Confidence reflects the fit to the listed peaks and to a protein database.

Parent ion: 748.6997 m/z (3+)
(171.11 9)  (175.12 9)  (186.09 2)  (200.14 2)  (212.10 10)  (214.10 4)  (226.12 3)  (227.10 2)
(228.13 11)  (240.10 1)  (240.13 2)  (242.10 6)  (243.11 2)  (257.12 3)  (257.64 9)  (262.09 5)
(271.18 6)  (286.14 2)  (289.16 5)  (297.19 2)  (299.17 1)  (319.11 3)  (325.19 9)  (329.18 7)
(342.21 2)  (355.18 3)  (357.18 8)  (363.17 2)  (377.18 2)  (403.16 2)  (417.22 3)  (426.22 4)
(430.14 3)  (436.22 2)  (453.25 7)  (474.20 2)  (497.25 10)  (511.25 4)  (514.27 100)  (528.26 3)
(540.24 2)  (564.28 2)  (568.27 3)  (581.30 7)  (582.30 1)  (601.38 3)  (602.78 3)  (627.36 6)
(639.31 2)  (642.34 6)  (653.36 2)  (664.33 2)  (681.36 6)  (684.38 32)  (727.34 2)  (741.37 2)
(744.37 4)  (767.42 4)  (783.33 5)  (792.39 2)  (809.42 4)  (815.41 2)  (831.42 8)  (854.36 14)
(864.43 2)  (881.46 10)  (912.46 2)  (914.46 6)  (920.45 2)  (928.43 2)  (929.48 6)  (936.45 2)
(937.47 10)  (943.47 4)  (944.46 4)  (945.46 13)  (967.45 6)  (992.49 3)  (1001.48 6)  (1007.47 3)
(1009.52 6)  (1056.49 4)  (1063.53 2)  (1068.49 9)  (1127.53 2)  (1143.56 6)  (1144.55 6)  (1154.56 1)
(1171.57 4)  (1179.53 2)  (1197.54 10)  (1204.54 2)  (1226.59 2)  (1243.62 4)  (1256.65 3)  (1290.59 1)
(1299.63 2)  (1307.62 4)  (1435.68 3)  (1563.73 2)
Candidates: {"AVGEPNIQQYAQNM[Oxidation]GLPQNR": "firm"}
Mods: oxidation on M14 | Elemental formula: C94H150N30O32S | Monoisotopic mass: 2243.0753 Da | Share of listed intensity explained: 70% | Bond coverage: 17 of 19 | Protein match: UDP-N-acetylglucosamine--peptide N-acetylglucosaminyltransferase 110 kDa subunit (OGT, O15294) | Location: 880-899 | Taxon: Homo sapiens | Cleavage: one end was not made by the enzyme | Residues whose order the peaks leave open: A1-V2, P5-N6
Fragment annotation:
* 175.12 = y1
* 289.16 = y2
* 417.22 = y3
* 514.27 = y4
* 257.64 = y4++
* 627.36 = y5
* 684.38 = y6
* 831.42 = y7
* 945.46 = y8
* 1144.55 = y10
* 1307.62 = y11
* 1435.68 = y12
* 1563.73 = y13
* 944.46 = y16++
* 171.11 = b2
* 228.13 = b3
* 357.18 = b4
* 568.27 = b6
* 681.36 = b7
* 809.42 = b8
* 937.47 = b9
* 1171.57 = b11
* 1299.63 = b12
* 497.25 = y4-NH3
* 767.42 = y7-CH4SO
* 881.46 = y8-CH4SO
* 928.43 = y8-NH3
* 1009.52 = y9-CH4SO
* 1056.49 = y9-NH3
* 1127.53 = y10-NH3
* 1243.62 = y11-CH4SO
* 1290.59 = y11-NH3
* 912.46 = y16-CH4SO++
* 436.22 = b5-H2O
* 664.33 = b7-NH3
* 792.39 = b8-NH3
* 920.45 = b9-NH3
* 1154.56 = b11-NH3
* 200.14 = a3
* 329.18 = a4
* 653.36 = a7
* 212.10 = internal PN
* 226.12 = internal PQ
* 227.10 = internal EP
* 243.11 = internal QN
* 257.12 = internal QQ
* 262.09 = internal NM[Oxidation]
* 286.14 = internal VGE
* 319.11 = internal NM[Oxidation]G
* 325.19 = internal PNI
* 363.17 = internal QYA
* 453.25 = internal PNIQ
* 581.30 = internal PNIQQ
* 744.37 = internal PNIQQY

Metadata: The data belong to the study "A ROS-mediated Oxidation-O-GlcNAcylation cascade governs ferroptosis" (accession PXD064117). In terms of species, the sample is from Homo sapiens. Recorded for this sample: material: gel band of OGT protein; extract: SDS-PAGE in-gel trypsin digest. Peptides were produced with trypsin as the protease. Instrument used: Orbitrap Fusion Lumos. Fragmentation used: HCD.